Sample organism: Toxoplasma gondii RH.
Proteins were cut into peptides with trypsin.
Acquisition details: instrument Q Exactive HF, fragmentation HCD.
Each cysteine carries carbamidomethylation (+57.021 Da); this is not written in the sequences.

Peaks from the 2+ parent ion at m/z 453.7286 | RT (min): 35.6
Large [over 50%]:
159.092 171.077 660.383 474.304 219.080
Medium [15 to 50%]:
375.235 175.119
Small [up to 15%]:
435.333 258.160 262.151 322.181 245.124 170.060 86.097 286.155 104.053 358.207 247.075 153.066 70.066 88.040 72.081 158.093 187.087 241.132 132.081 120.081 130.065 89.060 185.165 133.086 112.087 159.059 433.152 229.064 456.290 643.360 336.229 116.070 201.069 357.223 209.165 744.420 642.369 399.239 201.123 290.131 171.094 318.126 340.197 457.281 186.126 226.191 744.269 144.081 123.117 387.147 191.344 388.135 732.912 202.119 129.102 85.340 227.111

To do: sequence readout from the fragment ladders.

The uncharged mass of the precursor at m/z 453.7286 (2+) is 905.443 Da.

From a start of water plus a proton (19.018), the y ions read from the C-terminal end:
y1 175.119: +156.101 = R
y2 262.151: +87.032 = S
y3 375.235: +113.084 = L/I
y4 474.304: +99.069 = V
y5 660.383: +186.079 = W
Last y ion to whole peptide (MH+): 246.07 = possibly D + M (order not shown)

The b series is read from the N-terminus and starts from a proton (1.007):
b2 247.075: +246.068 = possibly D + M (order not shown)
b3 433.152: +186.077 = W

Putting the steps together: {246.068}WVLSR. This is not a full sequence. Mass does not tell L from I, so L stands for either.

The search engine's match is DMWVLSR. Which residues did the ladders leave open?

246.068 Da is DM, whose residues add up to 246.067.
The peptide's calculated mass is 905.443 Da.

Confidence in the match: confident, 99%
Peak identities:
72.08  V immonium
86.10  L/I immonium
88.04  a1
104.05  M immonium
112.09  R-17 immonium
158.09  y1-17
159.09  W immonium
175.12  y1
201.12  internal-LS
219.08  a2
229.06  b2-18
245.12  y2-17
247.08  b2
258.16  internal-WV-28
262.15  y2
286.16  internal-WV
290.13  internal-MW-28
318.13  internal-MW
322.18  y5-17^2
357.22  y3-18
358.21  y3-17
375.24  y3
399.24  internal-WVL
433.15  b3
456.29  y4-18
457.28  y4-17
474.30  y4
642.37  y5-18
643.36  y5-17
660.38  y5